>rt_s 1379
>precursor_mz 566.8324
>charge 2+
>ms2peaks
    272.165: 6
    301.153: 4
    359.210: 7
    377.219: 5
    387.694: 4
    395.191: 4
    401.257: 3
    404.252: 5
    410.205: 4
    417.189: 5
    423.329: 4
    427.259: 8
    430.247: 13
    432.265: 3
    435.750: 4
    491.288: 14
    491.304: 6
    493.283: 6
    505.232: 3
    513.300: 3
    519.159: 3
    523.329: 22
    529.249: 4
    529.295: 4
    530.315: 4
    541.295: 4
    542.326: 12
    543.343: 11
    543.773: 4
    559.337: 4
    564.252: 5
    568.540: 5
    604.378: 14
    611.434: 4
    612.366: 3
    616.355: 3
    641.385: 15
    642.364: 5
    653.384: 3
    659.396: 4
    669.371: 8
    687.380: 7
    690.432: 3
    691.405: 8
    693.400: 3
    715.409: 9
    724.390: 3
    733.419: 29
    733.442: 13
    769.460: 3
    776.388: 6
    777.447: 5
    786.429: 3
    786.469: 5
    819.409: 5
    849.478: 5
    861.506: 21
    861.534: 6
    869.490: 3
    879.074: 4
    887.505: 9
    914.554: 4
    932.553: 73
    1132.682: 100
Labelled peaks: 404.252 [y4], 491.288 [y5], 604.378 [y6], 733.419 [y7], 861.506 [y8], 932.553 [y9], 523.329 [y10++], 272.165 [b3], 529.295 [b5], 786.429 [b8], 887.505 [b9], 715.409 [y7-H2O], 914.554 [y9-H2O], 869.490 [b9-H2O]
Best candidate: SIAKELSGTVK
Reliability: 0.99
Molecular formula: C49H89N13O17; Calculated monoisotopic mass: 1131.6499 Da; Precursor error: +0.3 ppm; Cleavages seen: 9 of 10; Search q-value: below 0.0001; Neutral mass: 1131.650 Da; Order not shown by the fragments: V10-K11

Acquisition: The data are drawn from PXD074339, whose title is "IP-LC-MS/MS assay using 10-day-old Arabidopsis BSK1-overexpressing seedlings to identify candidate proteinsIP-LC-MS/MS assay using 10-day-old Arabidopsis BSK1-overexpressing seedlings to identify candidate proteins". The sample was taken from Arabidopsis thaliana. Sample conditions: material: seedlings; time: 10 days; extract: anti-GFP immunoprecipitation. The protease used was trypsin. Data were collected with CID fragmentation on timsTOF Pro.